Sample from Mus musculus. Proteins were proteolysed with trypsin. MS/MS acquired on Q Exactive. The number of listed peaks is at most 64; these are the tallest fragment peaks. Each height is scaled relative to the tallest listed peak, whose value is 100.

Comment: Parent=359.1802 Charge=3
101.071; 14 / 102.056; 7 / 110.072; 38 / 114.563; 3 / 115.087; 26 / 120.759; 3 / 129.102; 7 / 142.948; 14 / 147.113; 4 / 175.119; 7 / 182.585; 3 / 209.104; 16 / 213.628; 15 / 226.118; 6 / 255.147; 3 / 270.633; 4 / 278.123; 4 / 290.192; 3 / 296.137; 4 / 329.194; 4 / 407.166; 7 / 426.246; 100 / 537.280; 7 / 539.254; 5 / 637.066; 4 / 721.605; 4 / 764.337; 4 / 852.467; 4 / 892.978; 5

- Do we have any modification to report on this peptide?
  The answer is no.

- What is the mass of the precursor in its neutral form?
  1074.519 Da [(m/z − 1.00728) × 3].

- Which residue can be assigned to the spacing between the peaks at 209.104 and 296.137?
  The separation is 87.033, consistent with serine (S) at residue mass 87.032.

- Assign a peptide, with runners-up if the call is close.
  - HASEPQPGPR (0.98)

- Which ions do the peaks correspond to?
  101.07 → immonium Q
102.06 → immonium E
110.07 → immonium H
175.12 → y1
209.10 → b2
213.63 → y4^2+
226.12 → PQ internal
255.15 → y2-NH3
278.12 → b3-H2O
296.14 → b3
329.19 → y3
407.17 → b4-H2O
426.25 → y4
537.28 → y5-NH3

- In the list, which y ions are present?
  y1, y3 and y4.

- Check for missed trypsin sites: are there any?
  None were missed.

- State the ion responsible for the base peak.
  The signal at m/z 426.246 corresponds to y4, namely the last 4 residues (PGPR), charge 1+.

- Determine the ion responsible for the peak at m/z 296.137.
  The peak at m/z 296.137 is assigned to b3, which represents the first 3 residues (HAS), charge 1+.